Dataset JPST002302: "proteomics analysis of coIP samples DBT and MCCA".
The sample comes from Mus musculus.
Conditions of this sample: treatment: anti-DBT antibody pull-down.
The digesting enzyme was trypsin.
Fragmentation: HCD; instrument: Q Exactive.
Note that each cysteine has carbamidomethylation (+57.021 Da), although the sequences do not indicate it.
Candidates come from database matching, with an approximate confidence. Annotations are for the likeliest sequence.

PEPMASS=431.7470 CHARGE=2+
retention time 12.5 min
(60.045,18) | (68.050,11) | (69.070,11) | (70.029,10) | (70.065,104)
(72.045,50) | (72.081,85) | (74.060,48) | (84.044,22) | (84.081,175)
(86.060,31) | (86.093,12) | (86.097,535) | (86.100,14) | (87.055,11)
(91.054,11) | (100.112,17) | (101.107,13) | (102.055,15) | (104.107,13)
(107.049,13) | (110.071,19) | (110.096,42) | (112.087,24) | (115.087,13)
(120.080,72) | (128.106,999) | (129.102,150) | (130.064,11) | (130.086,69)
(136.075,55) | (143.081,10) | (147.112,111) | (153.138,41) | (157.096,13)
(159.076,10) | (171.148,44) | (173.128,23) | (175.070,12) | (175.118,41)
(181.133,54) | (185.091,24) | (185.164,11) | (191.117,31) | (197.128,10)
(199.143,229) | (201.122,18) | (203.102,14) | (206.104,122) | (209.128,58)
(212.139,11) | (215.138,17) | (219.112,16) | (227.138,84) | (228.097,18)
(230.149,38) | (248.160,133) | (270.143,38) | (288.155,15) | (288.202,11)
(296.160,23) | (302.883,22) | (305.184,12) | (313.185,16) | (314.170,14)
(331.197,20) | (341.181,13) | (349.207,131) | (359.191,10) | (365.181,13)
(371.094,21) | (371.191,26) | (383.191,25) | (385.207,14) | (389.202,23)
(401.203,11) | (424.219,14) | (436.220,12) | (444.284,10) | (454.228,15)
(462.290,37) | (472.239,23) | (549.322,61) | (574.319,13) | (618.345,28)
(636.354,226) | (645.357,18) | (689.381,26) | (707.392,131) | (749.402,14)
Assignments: a_1 at 128.106, imm(L/I) at 86.097, a_2 at 199.143, y_6 at 636.354, imm(K-NH3) at 84.081, y_1-H2O at 129.102, y_2 at 248.160, y_3 at 349.207, y_7 at 707.392, y_1 at 147.112, b_2 at 227.138, y_1-NH3 at 130.086, y_5 at 549.322, b_2-H2O at 209.128, imm(T) at 74.060, y_2-H2O at 230.149, internal-SSL-H2O at 270.143, y_4 at 462.290, y_6-H2O at 618.345, y_7-H2O at 689.381, b_4-H2O at 383.191, internal-TT-H2O at 185.091, internal-SL-CO at 173.128, b_3-H2O at 296.160, internal-SSLT at 389.202, y_3-H2O at 331.197, imm(S) at 60.045, internal-SL at 201.122, internal-LT at 215.138, internal-SSL at 288.155, internal-TT at 203.102, b_3 at 314.170, imm(K) at 101.107, internal-SS at 175.070, b_4 at 401.203, internal-ASSL at 359.191, internal-LT-H2O at 197.128, internal-AS at 159.076, y_4-H2O at 444.284
Sequence: [Acetyl]-LASSLTTK
P(correct): 0.90
Mods: acetylation on the N-terminus; Calculated mass: 861.4807 Da; Error: -1.5 ppm; Explained intensity: 73%; Bonds covered: 7 of 7; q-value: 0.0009; Source protein: Cytochrome b-c1 complex subunit 2, mitochondrial (Uqcrc2, Q9DB77); Residues: 85-92; Order taken from the database: none